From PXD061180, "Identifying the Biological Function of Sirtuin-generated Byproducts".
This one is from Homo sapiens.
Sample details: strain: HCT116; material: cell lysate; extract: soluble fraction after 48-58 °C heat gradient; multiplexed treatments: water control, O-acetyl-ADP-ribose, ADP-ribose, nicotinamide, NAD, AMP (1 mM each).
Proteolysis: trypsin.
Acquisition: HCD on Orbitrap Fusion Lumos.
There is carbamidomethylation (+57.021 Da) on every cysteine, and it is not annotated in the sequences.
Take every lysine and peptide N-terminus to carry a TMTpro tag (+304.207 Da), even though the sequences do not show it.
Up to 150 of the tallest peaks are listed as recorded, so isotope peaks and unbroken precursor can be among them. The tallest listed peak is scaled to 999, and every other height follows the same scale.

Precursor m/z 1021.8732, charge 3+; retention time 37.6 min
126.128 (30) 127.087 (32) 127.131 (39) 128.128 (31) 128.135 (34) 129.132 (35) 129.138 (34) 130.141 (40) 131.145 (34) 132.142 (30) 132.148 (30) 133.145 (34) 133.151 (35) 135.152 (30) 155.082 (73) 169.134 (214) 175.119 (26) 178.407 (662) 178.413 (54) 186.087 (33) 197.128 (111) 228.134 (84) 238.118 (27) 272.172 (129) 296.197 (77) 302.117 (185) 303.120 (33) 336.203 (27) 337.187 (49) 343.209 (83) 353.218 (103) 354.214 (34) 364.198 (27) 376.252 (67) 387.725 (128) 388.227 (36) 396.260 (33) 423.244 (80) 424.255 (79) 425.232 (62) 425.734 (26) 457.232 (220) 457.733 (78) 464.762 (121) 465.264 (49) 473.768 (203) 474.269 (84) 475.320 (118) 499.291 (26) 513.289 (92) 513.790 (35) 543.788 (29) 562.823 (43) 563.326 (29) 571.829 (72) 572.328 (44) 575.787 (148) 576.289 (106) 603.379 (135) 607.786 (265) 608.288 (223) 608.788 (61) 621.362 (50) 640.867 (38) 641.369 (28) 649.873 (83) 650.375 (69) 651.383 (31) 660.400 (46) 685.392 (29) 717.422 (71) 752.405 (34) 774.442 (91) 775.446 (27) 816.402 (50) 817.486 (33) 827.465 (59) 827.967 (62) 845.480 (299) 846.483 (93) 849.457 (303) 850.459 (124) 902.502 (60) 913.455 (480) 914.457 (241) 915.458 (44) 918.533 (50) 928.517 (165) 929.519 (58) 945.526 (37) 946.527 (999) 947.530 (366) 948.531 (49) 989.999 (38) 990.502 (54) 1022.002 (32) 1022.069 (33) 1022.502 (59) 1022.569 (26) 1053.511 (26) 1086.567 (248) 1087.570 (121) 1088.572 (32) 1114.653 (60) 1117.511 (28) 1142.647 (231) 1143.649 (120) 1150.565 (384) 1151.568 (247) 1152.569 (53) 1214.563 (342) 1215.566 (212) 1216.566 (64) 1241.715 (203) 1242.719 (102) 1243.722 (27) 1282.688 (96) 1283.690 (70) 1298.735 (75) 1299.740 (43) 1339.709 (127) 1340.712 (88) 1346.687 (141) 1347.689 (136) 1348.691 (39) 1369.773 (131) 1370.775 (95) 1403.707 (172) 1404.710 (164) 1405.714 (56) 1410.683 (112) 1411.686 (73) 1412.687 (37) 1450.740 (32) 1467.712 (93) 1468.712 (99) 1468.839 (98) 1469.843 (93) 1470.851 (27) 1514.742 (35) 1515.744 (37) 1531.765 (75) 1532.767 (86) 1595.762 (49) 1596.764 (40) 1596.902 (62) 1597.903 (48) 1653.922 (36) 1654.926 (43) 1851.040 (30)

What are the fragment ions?
| m/z | ion |
|---|---|
| 175.119 | y(1) |
| 272.172 | y(2) |
| 343.209 | y(3) |
| 816.402 | y(7) |
| 913.455 | y(8) |
| 457.232 | y(8)++ |
| 1117.511 | y(10) |
| 1214.563 | y(11) |
| 607.786 | y(11)++ |
| 1410.683 | y(13) |
| 1467.712 | y(14) |
| 1595.762 | y(15) |
| 376.252 | b(1) |
| 475.320 | b(2) |
| 603.379 | b(3) |
| 660.400 | b(4) |
| 717.422 | b(5) |
| 774.442 | b(6) |
| 845.480 | b(7) |
| 946.527 | b(8) |
| 1142.647 | b(10) |
| 1241.715 | b(11) |
| 1298.735 | b(12) |
| 1369.773 | b(13) |
| 1468.839 | b(14) |
| 1596.902 | b(15) |
| 1653.922 | b(16) |
| 752.405 | y(7)-CH4SO |
| 849.457 | y(8)-CH4SO |
| 425.232 | y(8)-CH4SO++ |
| 1053.511 | y(10)-CH4SO |
| 1150.565 | y(11)-CH4SO |
| 575.787 | y(11)-CH4SO++ |
| 1346.687 | y(13)-CH4SO |
| 1403.707 | y(14)-CH4SO |
| 1531.765 | y(15)-CH4SO |
| 827.465 | b(7)-H2O |
| 928.517 | b(8)-H2O |
| 817.486 | a(7) |
| 918.533 | a(8) |
| 1114.653 | a(10) |
| 127.087 | int(GP-CO) |
| 155.082 | int(GP) |
| 169.134 | int(PV-CO) |
| 186.087 | int(QG) |
| 197.128 | int(PV) |
| 228.134 | int(VQ) |
| 296.197 | int(PVV) |
| 302.117 | int(PGM[+15.9949]) |
| 353.218 | int(PVVG) |
| 424.255 | int(PVVGA) |
| 126.128 | reporter |
| 127.131 | reporter |
| 128.128 | reporter |
| 128.135 | reporter |
| 129.132 | reporter |
| 129.138 | reporter |
| 130.141 | reporter |
| 131.145 | reporter |
| 132.142 | reporter |
| 132.148 | reporter |
| 133.145 | reporter |
| 133.151 | reporter |
| 135.152 | reporter |
| 303.120 | int(PGM[+15.9949]) isotope |
| 425.734 | y(8)-CH4SO++ isotope |
| 457.733 | y(8)++ isotope |
| 576.289 | y(11)-CH4SO++ isotope |
| 608.288 | y(11)++ isotope |
| 608.788 | y(11)++ 2nd isotope |
| 775.446 | b(6) isotope |
| 846.483 | b(7) isotope |
| 850.459 | y(8)-CH4SO isotope |
| 914.457 | y(8) isotope |
| 915.458 | y(8) 2nd isotope |
| 929.519 | b(8)-H2O isotope |
| 947.530 | b(8) isotope |
| 948.531 | b(8) 2nd isotope |
| 1143.649 | b(10) isotope |
| 1151.568 | y(11)-CH4SO isotope |
| 1152.569 | y(11)-CH4SO 2nd isotope |
| 1215.566 | y(11) isotope |
| 1216.566 | y(11) 2nd isotope |
| 1242.719 | b(11) isotope |
| 1243.722 | b(11) 2nd isotope |
| 1299.740 | b(12) isotope |
| 1347.689 | y(13)-CH4SO isotope |
| 1348.691 | y(13)-CH4SO 2nd isotope |
| 1370.775 | b(13) isotope |
| 1404.710 | y(14)-CH4SO isotope |
| 1405.714 | y(14)-CH4SO 2nd isotope |
| 1411.686 | y(13) isotope |
| 1412.687 | y(13) 2nd isotope |
| 1468.712 | y(14) isotope |
| 1469.843 | b(14) isotope |
| 1470.851 | b(14) 2nd isotope |
| 1532.767 | y(15)-CH4SO isotope |
| 1596.764 | y(15) isotope |
| 1597.903 | b(15) isotope |
| 1654.926 | b(16) isotope |

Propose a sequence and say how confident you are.
AVQGGGATPVVGAVQGPVPGM[+15.9949]PPM[+15.9949]TQAPR (0.99)

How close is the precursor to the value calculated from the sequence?
Theoretical m/z 1021.8728; mass error +0.4 ppm.

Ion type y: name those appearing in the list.
y1, y2, y3, y7, y8, y10, y11, y13, y14 and y15.

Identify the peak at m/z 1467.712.
The identity of the m/z 1467.712 peak is y(14): the last 14 residues (GPVPGMPPMTQAPR), charge 1+.